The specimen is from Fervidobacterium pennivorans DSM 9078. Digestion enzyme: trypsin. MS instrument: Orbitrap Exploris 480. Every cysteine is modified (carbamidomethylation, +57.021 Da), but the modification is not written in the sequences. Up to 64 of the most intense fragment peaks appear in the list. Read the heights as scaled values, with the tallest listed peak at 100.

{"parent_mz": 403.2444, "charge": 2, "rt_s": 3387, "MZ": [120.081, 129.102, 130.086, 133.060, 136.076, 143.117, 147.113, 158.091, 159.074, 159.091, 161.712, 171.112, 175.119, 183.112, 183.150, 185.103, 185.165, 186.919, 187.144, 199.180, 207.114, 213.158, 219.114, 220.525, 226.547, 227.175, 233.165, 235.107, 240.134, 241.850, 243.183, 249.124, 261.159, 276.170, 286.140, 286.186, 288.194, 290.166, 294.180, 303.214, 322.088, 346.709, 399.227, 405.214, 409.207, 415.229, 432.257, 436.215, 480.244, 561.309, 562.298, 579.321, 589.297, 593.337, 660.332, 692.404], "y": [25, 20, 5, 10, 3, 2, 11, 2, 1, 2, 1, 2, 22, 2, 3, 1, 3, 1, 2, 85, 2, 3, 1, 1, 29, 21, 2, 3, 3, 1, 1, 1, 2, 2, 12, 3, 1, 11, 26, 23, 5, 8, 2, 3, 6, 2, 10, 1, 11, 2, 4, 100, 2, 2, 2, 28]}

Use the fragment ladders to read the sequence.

The precursor appears at m/z 403.2444 with charge 2+; its neutral mass is 804.474 Da.

y ions in order from the C-terminus, measured from water plus a proton (19.018):
y1 147.113: +128.095 = K
y2 294.180: +147.067 = F
y3 409.207: +115.027 = D
y4 480.244: +71.037 = A
y5 579.321: +99.077 = V
y6 692.404: +113.083 = L/I
Beyond the last y ion, up to the whole peptide (MH+): 113.08 = L/I

The peptide LLVADFK is the match, with a theoretical mass of 804.475 Da. The steps do not tell L from I, so the letters chosen there are not shown by the ladders.

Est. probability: 99%
Fragment ions: 579.321 is y5 | 199.180 is a2 | 692.404 is y6 | 294.180 is y2 | 120.081 is imm. F | 227.175 is b2 | 129.102 is y1-H2O | 286.140 is internal VAD | 147.113 is y1 | 480.244 is y4 | 409.207 is y3 | 130.086 is y1-NH3 | 213.158 is internal LV | 185.165 is internal LV-CO | 276.170 is y2-H2O | 171.112 is internal VA | 561.309 is y5-H2O | 143.117 is internal VA-CO | 399.227 is internal LVAD